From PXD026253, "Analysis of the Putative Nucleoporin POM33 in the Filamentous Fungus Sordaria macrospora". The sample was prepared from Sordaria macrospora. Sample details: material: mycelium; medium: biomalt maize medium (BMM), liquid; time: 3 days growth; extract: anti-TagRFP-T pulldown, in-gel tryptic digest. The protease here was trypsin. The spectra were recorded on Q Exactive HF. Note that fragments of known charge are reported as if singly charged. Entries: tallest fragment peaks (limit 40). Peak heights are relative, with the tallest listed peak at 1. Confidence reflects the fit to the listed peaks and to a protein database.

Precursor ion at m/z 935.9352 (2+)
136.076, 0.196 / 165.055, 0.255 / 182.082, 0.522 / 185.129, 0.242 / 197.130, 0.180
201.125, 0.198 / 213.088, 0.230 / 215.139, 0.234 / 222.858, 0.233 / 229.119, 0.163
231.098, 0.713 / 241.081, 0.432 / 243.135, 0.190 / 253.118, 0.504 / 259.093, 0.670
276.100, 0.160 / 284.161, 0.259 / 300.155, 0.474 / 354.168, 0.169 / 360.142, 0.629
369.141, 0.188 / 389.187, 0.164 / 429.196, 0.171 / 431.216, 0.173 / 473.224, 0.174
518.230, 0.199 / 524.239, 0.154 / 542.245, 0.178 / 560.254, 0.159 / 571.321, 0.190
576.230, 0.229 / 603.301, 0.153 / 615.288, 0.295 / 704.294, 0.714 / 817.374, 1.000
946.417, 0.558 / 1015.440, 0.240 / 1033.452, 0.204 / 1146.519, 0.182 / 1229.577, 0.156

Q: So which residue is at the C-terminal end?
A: The residue is tyrosine (Y).

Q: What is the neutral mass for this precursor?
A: From (m/z − 1.00728) × 2 we get 1869.856 Da.

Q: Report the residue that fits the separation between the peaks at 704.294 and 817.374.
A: The observed gap, 113.080, agrees with the residue mass of leucine or isoleucine (L/I), 113.084.

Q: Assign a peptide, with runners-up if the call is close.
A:
1) ADLEM[Oxidation]QIESLTEELAY, high

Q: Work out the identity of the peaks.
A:
136.08 → Y immonium
182.08 → y1
185.13 → LA internal
197.13 → LT-H2O internal
201.13 → SL internal
213.09 → TE-H2O internal
215.14 → LT internal
229.12 → DL internal
231.10 → TE internal
241.08 → EE-H2O internal
243.14 → LE internal
253.12 → y2
259.09 → EE internal
276.10 → M[Oxidation]Q internal
300.16 → b3
360.14 → TEE internal
389.19 → M[Oxidation]QI internal
429.20 → b4
431.22 → ESLT internal
473.22 → LTEE internal
518.23 → LEM[Oxidation]Q internal
576.23 → b5
704.29 → b6
817.37 → b7
946.42 → b8
1015.44 → b9-H2O
1033.45 → b9
1146.52 → b10
1229.58 → b11-H2O